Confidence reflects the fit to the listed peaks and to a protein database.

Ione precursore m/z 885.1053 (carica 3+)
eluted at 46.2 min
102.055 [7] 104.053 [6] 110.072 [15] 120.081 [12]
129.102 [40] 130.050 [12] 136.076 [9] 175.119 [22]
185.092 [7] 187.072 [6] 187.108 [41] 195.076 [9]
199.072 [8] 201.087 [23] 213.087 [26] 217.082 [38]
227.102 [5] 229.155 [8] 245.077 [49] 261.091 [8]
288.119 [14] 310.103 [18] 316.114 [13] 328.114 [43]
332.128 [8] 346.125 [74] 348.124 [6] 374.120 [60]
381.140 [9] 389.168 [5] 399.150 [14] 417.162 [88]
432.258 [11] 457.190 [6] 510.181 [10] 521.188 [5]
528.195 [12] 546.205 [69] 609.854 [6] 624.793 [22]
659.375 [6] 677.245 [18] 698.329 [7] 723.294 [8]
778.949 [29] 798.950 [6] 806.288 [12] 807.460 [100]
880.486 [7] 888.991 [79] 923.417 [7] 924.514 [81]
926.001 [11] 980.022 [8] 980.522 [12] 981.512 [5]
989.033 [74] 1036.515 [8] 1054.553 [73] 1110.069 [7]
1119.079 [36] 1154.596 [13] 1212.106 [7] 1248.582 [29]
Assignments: y14++ = 807.460, b4 = 417.162, y16++ = 924.514, y15++ = 888.991, b3 = 346.125, y17++ = 989.033, y18++ = 1054.553, b5 = 546.205, b3-H2O = 328.114, internal TD = 217.082, y19++ = 1119.079, y13++ = 778.949, b2-H2O = 213.087, internal AE = 201.087, y1 = 175.119, b6 = 677.245, internal TDA = 288.119, b4-H2O = 399.150, y20++ = 1154.596, internal DAE = 316.114, b1 = 130.050, b5-H2O = 528.195, y17-NH3++ = 980.522, b7 = 806.288, y3 = 432.258, Imm-Y = 136.076, internal TD-H2O = 199.072, y17-H2O++ = 980.022, internal AEM = 332.128, internal EM = 261.091, a1 = 102.055, y15-NH3++ = 880.486, y19-H2O++ = 1110.069, y21++ = 1212.106, y9++ = 609.854, internal DA = 187.072, y14-NH3++ = 798.950, Imm-M = 104.053, internal PE = 227.102, a4 = 389.168
Peptide call: (+42.01)-STDAEMEAYGPAAVYLRKPEKER
Conf.: 99%
Mods: acetylation on the N-terminus; Molecular formula: C115H181N31O39S; Precursor mass error: +3.3 ppm; Backbone bonds with an ion: 13 of 22; Order not fixed by the main ion series: P11-V14, Y15-E20, K21-E22

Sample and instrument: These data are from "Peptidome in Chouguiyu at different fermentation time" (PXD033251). The sample material stems from Siniperca chuatsi. Fish homogenised in 0.01 M HCl, ethanol precipitation of protein, desalting, lyophilisation, Oasis HLB and MCX cleanup; Easy-nLC 1200 C18 90 min gradient, Q Exactive HF-X positive mode, m/z 350-1500, data-dependent top-20 MS/MS. Sample preparation did not include digestion with a protease. The data were collected using HCD fragmentation.